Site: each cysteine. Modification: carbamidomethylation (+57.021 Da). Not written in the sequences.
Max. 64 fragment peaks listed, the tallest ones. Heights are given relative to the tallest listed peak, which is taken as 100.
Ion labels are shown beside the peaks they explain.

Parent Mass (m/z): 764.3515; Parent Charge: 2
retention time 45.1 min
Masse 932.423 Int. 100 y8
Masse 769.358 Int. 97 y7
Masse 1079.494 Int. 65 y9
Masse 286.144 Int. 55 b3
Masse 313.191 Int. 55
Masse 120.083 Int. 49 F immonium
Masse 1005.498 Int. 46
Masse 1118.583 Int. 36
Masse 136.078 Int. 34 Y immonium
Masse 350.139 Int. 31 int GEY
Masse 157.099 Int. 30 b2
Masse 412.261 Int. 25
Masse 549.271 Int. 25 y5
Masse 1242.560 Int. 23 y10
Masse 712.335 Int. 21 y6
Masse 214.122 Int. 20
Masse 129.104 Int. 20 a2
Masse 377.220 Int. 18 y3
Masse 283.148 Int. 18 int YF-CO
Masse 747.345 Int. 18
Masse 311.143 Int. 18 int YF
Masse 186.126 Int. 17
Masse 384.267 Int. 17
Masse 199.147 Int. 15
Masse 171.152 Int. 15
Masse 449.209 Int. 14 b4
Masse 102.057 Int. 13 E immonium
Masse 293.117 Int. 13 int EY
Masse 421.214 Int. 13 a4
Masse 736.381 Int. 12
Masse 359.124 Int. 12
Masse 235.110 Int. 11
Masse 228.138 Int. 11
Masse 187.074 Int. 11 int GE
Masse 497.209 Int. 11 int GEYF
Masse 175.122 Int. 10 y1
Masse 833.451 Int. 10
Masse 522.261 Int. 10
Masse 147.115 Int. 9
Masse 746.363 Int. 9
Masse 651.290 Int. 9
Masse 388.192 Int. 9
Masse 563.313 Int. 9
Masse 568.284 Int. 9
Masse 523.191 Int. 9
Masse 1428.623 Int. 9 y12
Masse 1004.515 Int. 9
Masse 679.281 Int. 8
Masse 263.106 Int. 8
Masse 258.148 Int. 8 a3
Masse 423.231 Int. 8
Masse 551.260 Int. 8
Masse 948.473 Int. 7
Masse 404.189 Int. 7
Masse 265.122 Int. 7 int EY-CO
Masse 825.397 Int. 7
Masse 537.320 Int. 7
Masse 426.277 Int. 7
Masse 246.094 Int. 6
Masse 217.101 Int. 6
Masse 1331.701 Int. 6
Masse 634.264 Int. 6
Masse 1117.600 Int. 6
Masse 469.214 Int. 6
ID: VGEYFYGYGDTTR [99%]
Modifications: none
Formula: C70H94N16O23
Theoretical neutral mass: 1526.6678 Da
Explained intensity: 58%
Bond coverage: 10 of 12
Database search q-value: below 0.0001
Protein: Putative competence-damage inducible protein (cinA, A0AAW8R8Y2)
Protein's organism: Carnobacterium divergens
Measured neutral mass: 1526.688 Da
Stretches of unproven order: G9-D10

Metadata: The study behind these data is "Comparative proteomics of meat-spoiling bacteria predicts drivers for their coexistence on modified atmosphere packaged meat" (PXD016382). The sample: material: bacterial cells; medium: meat simulation medium; time: exponential growth phase. Cleaved with trypsin. The peptide ions were fragmented by HCD; the mass spectrometer was Q Exactive HF-X.